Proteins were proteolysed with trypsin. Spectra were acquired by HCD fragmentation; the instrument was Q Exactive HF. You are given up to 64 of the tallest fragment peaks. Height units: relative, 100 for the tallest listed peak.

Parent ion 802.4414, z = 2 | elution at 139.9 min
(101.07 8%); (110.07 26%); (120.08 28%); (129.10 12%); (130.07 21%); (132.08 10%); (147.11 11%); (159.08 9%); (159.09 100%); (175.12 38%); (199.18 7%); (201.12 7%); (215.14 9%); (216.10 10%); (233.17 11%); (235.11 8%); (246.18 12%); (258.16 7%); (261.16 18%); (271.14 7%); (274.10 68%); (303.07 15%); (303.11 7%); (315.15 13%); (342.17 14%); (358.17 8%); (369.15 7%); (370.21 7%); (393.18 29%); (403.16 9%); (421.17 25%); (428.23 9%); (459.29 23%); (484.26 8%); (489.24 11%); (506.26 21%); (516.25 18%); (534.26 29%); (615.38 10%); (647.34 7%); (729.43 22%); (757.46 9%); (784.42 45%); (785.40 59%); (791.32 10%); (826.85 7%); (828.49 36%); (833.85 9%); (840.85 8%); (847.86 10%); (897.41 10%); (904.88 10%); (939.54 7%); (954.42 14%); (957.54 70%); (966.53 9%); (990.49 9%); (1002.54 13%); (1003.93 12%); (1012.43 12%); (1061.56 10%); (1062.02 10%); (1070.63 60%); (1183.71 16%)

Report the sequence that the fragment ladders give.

A neutral mass of 1602.868 Da follows from the precursor at m/z 802.4414 with charge 2+.

Start at 19.018 (water plus a proton) and follow the y series from the C-terminus:
y1 147.11: +128.09 = K
y2 246.18: +99.07 = V
y4 459.29: +213.11 = a gap that fits G + R, or N + V (order open)
y? 615.38: +156.09 = a gap that fits R, or G + V (order open)
y? 729.43: +114.05 = N
y? 828.49: +99.06 = V
y? 957.54: +129.05 = E
y? 1070.63: +113.09 = L/I
y? 1183.71: +113.08 = L/I
From the last y ion up to MH+: 420.17 = residues not identified by this step

b ladder as read from the N-terminus, with a proton (1.007) as the base:
b2 159.08: +158.07 = a gap that fits A + S, or G + T (order open)
b3 274.10: +115.02 = D
b4 421.17: +147.07 = F
b5 534.26: +113.09 = L/I
b6 647.34: +113.08 = L/I

That gives <158.07>DFLLEVN<156.09><213.11>VK; these steps do not settle the rest. L stands for leucine or isoleucine, which have the same mass.

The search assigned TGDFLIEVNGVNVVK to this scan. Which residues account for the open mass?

158.07 = TG (calculated 158.069)
156.09 = GV (calculated 156.090)
213.11 = NV (calculated 213.111)
Calculated mass 1602.862 Da; observed 1602.868 Da.

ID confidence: 99%
Peak assignments: 147.11 (y1), 246.18 (y2), 459.29 (y4), 615.38 (y6), 729.43 (y7), 828.49 (y8), 957.54 (y9), 1070.63 (y10), 1183.71 (y11), 159.08 (b2), 274.10 (b3), 421.17 (b4), 534.26 (b5), 647.34 (b6), 129.10 (y1-H2O), 403.16 (b4-H2O), 516.25 (b5-H2O), 393.18 (a4), 506.26 (a5), 271.14 (internal VNG), 370.21 (internal VNGV), 120.08 (F immonium)